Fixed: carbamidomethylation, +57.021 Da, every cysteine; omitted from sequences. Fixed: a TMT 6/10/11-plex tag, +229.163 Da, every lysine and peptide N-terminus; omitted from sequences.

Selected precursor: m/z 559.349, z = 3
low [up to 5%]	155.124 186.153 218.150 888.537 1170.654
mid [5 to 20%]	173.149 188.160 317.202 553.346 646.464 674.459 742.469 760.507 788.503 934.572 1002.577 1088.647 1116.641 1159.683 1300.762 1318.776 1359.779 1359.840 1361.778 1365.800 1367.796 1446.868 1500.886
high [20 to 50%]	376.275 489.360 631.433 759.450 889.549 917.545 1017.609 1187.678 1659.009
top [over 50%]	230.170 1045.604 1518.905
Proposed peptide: SKNEQAALK (99%)
Modified residues: only the fixed ones | Chemical formula: C65[13C]12H133N16[15N]3O21 | Calculated mass: 1675.0237 Da | Intensity explained: 66% | Bond coverage: 8 of 8 | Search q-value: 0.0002 | Precursor neutral mass: 1675.025 Da | Order taken from the database: none
Assignments:
* 376.275 = y1
* 489.360 = y2
* 631.433 = y4
* 888.537 = y6
* 1002.577 = y7
* 1359.840 = y8
* 317.202 = b1
* 674.459 = b2
* 788.503 = b3
* 917.545 = b4
* 1045.604 = b5
* 1116.641 = b6
* 1187.678 = b7
* 1300.762 = b8
* 742.469 = y5-NH3
* 1170.654 = b7-NH3
* 646.464 = a2
* 760.507 = a3
* 889.549 = a4
* 1017.609 = a5
* 1088.647 = a6
* 1159.683 = a7
* 553.346 = precursor-H2O^3
* 230.170 = whole tag

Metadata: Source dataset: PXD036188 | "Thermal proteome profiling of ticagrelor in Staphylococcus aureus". In terms of species, the sample is from Staphylococcus aureus. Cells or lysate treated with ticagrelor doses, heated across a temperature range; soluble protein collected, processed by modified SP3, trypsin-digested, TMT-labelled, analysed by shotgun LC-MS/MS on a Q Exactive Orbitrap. Digestion of the proteins employed trypsin. Instrument = Q Exactive.